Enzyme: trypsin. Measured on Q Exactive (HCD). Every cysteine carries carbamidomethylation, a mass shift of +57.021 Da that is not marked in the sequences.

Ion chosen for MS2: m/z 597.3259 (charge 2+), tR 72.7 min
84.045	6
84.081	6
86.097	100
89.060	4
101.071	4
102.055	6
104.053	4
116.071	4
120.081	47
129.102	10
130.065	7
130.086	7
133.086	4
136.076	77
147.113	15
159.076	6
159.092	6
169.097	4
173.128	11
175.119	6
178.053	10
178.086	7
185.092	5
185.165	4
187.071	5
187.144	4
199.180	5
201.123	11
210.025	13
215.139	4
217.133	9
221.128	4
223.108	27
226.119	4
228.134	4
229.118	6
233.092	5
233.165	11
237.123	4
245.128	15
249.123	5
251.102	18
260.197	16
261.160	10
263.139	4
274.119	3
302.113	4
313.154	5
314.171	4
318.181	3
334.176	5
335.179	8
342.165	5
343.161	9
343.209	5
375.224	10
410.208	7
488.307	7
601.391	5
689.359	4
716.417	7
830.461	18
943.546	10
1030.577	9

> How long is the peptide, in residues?
Peptide length = 10 residues.

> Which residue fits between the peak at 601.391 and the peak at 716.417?
A residue mass of 115.027, that of aspartate (D), matches the observed gap of 115.026.

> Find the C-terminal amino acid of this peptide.
K, lysine.

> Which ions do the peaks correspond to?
[(84.08, "imm. K-NH3"), (86.10, "imm. L/I"), (129.10, "y1-H2O"), (130.09, "y1-NH3"), (136.08, "imm. Y"), (147.11, "y1"), (173.13, "SI-CO internal"), (201.12, "SI internal"), (223.11, "a2"), (228.13, "IN internal"), (229.12, "DI internal"), (233.09, "b2-H2O"), (251.10, "b2"), (260.20, "y2"), (343.16, "IND internal"), (375.22, "y3"), (488.31, "y4"), (601.39, "y5"), (716.42, "y6"), (830.46, "y7"), (943.55, "y8"), (1030.58, "y9")]

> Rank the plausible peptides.
YSINDIIDLK
How sure: 0.99

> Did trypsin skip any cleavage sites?
Missed cleavages: none.

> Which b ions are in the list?
b2.

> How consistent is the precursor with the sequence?
The m/z calculates to 597.3243, so the error is +2.8 ppm.

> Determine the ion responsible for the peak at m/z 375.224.
m/z 375.224: y3, the last 3 residues (DLK), charge 1+.